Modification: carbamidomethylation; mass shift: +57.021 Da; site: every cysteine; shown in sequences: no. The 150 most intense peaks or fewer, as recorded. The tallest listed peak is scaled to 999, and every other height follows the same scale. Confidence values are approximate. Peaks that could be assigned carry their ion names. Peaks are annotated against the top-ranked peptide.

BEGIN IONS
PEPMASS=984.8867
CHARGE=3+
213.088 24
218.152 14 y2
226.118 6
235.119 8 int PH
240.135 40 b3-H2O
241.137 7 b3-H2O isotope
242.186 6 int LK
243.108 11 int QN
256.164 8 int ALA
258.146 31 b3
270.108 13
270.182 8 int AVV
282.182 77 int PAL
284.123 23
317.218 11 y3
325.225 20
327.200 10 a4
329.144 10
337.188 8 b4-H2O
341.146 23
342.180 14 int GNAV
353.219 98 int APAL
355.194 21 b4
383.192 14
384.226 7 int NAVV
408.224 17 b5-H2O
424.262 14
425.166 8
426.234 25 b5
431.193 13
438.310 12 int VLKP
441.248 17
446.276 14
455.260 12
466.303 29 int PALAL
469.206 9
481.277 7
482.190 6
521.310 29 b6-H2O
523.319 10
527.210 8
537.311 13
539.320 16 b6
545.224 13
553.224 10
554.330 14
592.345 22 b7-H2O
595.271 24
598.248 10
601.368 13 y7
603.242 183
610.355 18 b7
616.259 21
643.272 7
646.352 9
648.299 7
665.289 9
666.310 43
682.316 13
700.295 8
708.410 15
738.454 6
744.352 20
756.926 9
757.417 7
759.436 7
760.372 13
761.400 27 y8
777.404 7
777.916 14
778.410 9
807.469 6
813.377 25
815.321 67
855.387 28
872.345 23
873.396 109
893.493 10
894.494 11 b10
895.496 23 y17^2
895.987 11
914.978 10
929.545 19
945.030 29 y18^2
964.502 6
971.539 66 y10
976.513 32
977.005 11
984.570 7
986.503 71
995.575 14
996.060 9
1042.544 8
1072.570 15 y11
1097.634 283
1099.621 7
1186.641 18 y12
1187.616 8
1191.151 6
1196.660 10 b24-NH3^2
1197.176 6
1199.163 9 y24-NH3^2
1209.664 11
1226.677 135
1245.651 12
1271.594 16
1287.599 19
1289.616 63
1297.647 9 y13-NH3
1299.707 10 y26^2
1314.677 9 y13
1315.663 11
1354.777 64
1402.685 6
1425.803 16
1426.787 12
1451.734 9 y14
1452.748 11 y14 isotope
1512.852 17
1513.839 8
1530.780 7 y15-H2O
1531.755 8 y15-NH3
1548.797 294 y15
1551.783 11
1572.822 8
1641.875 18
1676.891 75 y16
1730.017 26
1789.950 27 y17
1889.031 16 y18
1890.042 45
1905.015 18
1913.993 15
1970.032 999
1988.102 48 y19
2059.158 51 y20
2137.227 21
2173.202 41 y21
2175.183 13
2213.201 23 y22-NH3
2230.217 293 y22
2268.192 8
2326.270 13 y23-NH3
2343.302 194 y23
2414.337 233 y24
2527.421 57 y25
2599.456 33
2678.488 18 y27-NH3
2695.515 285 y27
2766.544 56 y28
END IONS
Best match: SVAPALALGNAVVLKPHQNTPICGGGLVAK
Match confidence: 99%
Elemental formula: C131H222N38O37S; Protein: Aldehyde dehydrogenase YfmT (yfmT, A0ABY3Z0V0); Location: 163-192; Taxon: Streptomyces rimosus; Stretches of unproven order: S1-V2, P21-I22, G24-L27, A29-K30

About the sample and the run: The biological material was derived from Streptomyces rimosus subsp. rimosus. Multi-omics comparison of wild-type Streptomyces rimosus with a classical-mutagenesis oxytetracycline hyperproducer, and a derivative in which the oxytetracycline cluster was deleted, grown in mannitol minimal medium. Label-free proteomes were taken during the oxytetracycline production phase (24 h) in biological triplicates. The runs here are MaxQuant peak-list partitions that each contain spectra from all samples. Sample details: material: cells. Protein digestion was performed with trypsin. The measurements were made on Q Exactive HF. Peaks come from MaxQuant's processed lists, in which most multiply charged fragments are given as 1+.